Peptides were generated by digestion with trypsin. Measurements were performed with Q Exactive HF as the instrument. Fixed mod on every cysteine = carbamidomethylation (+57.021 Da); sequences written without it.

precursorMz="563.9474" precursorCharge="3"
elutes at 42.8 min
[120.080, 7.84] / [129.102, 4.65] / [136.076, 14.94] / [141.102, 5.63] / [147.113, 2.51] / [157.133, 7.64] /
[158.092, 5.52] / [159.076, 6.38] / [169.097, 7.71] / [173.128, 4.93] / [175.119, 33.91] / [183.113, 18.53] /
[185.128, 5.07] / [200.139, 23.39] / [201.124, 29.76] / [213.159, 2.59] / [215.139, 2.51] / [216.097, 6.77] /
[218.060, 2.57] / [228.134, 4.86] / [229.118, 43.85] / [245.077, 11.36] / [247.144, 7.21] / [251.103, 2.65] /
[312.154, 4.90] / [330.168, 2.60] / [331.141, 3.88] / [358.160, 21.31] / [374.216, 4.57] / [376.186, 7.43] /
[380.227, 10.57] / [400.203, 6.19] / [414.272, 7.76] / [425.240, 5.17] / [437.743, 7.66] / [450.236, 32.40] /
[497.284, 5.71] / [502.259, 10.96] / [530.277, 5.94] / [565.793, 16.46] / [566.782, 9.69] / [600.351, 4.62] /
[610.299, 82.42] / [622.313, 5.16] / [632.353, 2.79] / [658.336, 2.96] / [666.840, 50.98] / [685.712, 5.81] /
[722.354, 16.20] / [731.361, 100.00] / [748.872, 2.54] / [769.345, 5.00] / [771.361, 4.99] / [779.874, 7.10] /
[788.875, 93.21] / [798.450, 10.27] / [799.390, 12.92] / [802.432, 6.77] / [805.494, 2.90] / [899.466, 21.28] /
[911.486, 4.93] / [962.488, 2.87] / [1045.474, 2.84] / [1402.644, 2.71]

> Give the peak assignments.
m/z 158.092: y1-NH3
m/z 175.119: y1
m/z 201.124: a2
m/z 215.139: internal LT
m/z 229.118: b2
m/z 245.077: internal DE
m/z 330.168: a3
m/z 358.160: b3
m/z 380.227: y6(2+)
m/z 437.743: y7(2+)
m/z 502.259: y8(2+)
m/z 566.782: y9(2+)
m/z 610.299: y10(2+)
m/z 666.840: y11(2+)
m/z 722.354: y12-H2O(2+)
m/z 731.361: y12(2+)
m/z 779.874: y13-H2O(2+)
m/z 788.875: y13(2+)

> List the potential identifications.
LDELSEEDRLTVDR, 0.99